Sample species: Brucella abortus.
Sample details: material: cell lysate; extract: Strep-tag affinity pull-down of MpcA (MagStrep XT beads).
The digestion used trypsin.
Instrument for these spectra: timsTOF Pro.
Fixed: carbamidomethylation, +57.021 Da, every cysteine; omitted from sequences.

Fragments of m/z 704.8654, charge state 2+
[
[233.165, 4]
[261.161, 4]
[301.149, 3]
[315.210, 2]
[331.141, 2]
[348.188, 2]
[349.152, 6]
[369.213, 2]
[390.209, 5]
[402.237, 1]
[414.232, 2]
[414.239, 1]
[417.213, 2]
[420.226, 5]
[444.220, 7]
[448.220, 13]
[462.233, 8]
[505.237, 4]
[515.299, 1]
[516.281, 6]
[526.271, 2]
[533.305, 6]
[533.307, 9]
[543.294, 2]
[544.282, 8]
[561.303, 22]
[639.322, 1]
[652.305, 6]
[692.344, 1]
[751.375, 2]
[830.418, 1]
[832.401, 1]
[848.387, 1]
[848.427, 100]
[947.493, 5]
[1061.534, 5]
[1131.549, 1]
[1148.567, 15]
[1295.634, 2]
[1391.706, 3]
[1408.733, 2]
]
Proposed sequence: IFSNVPVFDTGGR [almost certain]
Mods: none | Elemental formula: C64H97N17O19 | Cleavages seen: 9 of 12 | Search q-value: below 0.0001 | Organism: Brucella abortus | Measured neutral mass: 1407.716 Da | Order taken from the database: T10-R13
Marked peaks: 233.165: a2, 261.161: b2, 301.149: internal SNV, 331.141: internal FSN-18, 348.188: b3, 349.152: internal FSN, 390.209: y4, 444.220: b4-18, 448.220: internal FSNV, 462.233: b4, 505.237: y5, 533.307: a5, 543.294: b5-18, 544.282: b5-17, 561.303: b5, 639.322: y12-18(2+), 652.305: y6, 751.375: y7, 830.418: y8-18, 848.427: y8, 947.493: y9, 1061.534: y10, 1131.549: y11-17, 1148.567: y11, 1295.634: y12